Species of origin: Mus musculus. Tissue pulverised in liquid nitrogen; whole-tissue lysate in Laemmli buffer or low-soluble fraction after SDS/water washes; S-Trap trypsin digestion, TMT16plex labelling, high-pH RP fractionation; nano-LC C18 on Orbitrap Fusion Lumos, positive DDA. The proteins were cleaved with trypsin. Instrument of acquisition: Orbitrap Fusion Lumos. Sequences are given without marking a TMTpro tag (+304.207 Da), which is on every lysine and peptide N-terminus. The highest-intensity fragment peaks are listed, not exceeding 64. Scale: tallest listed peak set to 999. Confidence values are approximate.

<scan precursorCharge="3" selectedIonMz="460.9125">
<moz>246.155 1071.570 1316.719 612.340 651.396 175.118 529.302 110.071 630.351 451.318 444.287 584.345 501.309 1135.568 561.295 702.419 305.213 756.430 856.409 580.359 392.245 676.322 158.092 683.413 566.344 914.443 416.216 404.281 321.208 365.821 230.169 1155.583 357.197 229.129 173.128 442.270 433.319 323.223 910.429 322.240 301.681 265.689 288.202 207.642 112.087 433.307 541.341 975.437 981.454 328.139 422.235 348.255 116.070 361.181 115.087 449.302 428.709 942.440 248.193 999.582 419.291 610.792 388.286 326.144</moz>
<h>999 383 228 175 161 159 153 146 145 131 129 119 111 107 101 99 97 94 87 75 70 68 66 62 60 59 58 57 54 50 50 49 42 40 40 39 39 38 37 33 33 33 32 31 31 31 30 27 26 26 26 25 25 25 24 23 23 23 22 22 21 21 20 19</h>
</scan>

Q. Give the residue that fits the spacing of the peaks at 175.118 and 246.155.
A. Gap 71.037: alanine (A), residue mass 71.037.

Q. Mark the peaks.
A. 175.118: y1, 246.155: y2, 361.181: y3, 561.295: y5, 676.322: y6, 1135.568: b7, 158.092: y1-NH3, 229.129: y2-NH3, 856.409: y8-CH4SO, 541.341: b2-NH3, 756.430: b4-CH4SO, 1071.570: b7-CH4SO, 433.319: a1, 112.087: imm(R-NH3), 305.213: cleaved tag

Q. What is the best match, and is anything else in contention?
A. RPM(+15.99)DSLDAR (firm, 99%)

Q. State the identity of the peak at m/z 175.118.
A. Identity of m/z 175.118: y1 - the last residue (R), charge 1+.

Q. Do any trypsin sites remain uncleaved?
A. Missed sites: 0.

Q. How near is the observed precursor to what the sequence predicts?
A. From the calculated m/z, 460.9123, an error of +0.3 ppm follows.

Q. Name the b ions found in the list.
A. b7.